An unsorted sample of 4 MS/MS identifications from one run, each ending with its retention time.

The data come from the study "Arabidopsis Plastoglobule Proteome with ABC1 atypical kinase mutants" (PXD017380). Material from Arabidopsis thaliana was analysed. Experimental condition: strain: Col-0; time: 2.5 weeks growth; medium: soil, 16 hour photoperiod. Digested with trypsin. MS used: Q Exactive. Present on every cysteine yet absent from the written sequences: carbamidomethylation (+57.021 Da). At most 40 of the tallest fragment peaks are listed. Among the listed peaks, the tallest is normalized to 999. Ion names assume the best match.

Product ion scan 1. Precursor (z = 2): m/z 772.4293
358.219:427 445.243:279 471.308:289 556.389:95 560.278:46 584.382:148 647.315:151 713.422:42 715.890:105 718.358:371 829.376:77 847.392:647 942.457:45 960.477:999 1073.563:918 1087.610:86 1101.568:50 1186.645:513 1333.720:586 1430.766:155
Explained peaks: y6 (560.28), y7 +S (647.32), y8 +A (718.36), y9 +E (847.39), y10 +L (960.48), y11 +L (1073.56), y12 +L (1186.65), y13 +F (1333.72), y14 +P (1430.77), y14²⁺ (715.89), b3 +IPF (358.22), b5 +LL (584.38), y9-H2O (829.38), y10-H2O (942.46), a5 (556.39), internal-PFLLLE (713.42)
Assignment: IPFLLLEASDGVGGR
Certainty: 99%
Close rivals: none found
Elution time: 43.5 minutes

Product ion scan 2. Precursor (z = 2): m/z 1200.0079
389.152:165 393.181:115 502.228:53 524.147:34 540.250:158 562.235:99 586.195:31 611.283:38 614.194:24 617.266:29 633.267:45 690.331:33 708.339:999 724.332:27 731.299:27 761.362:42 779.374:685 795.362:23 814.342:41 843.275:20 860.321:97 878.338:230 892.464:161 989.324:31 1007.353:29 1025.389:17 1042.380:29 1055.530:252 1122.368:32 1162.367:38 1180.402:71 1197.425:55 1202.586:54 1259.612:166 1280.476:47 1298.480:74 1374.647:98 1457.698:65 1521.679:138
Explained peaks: y3 +MDK (393.18), y4 +F (540.25), y5 +A (611.28), y6 +P (708.34), y7 +A (779.37), y8 +I (892.46), y9 +Y (1055.53), y10 +F (1202.59), y11 +G (1259.61), y12 +D (1374.65), y13 +M(+15.99) (1521.68), b3 +(-17.03)-QYN (389.15), b4 +L (502.23), b5 +D (617.27), b6 +N (731.30), b7 +M(+15.99) (878.34), b8 +M(+15.99) (1025.39), b10 +DG (1197.43), y6-H2O (690.33), y7-H2O (761.36), b7-CH4SO (814.34), b7-H2O (860.32), b8-H2O (1007.35), b9-H2O (1122.37), b10-NH3 (1180.40), internal-DNM(+15.99)M(+15.99) (524.15), internal-PAFMD (562.24)
Assignment: (-17.03)-QYNLDNM(+15.99)M(+15.99)DGFYIAPAFMDK
Certainty: 99%
Close rivals: none found
Elution time: 47.6 minutes

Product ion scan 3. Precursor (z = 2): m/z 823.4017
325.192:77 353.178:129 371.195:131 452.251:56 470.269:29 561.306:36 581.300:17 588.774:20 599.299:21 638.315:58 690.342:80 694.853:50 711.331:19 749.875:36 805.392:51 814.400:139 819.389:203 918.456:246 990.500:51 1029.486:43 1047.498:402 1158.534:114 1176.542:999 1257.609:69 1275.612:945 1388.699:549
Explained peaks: y4 (561.31), y5 +E (690.34), y6 +E (819.39), y7 +V (918.46), y8 +E (1047.50), y9 +E (1176.54), y9²⁺ (588.77), y10 +V (1275.61), y10²⁺ (638.32), y11 +I (1388.70), y11²⁺ (694.85), b3 +EQI (371.20), b4 +V (470.27), b5 +E (599.30), y8-H2O (1029.49), y9-H2O (1158.53), y10-H2O (1257.61), y12-H2O²⁺ (749.88), b4-H2O (452.25), b5-H2O (581.30), b6-NH3 (711.33), p-H2O²⁺ (814.40)
Assignment: EQIVEEVEEEEKR
Certainty: 99%
Close rivals: none found
Elution time: 31.8 minutes

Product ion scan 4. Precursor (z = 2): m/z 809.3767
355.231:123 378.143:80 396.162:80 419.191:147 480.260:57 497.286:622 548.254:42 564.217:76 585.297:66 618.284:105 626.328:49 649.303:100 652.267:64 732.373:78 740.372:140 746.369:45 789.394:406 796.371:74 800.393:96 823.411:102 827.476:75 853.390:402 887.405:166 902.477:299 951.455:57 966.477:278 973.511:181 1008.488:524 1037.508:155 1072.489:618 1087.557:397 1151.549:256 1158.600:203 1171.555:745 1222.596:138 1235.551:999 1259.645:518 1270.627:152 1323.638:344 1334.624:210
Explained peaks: y4 (548.25), y5 +T (649.30), y6 +F (796.37), y7 +G (853.39), y8 +L (966.48), y9 +A (1037.51), y10 +N (1151.55), y11 +A (1222.60), y12 +T (1323.64), b3 +FM(+15.99)T (396.16), b6 +ANA (652.27), y6-CH4SO (732.37), y7-CH4SO (789.39), y8-CH4SO (902.48), y9-CH4SO (973.51), y10-CH4SO (1087.56), y11-CH4SO (1158.60), y12-CH4SO (1259.65), b3-H2O (378.14), b5-NH3 (564.22), b9-H2O (951.46)
Assignment: FM(+15.99)TANALGFTEPM(+15.99)R
Certainty: 99%
Close rivals: none found
Probably mixed in: VALVYGQM(+15.99)NEPPGAR, 2+, precursor 809.41. Ions: y5 (497.29), y6 (626.33), y7 (740.37), y8 (887.41), y10 (1072.49), y11 (1235.55), y12 (1334.62)
Elution time: 34.8 minutes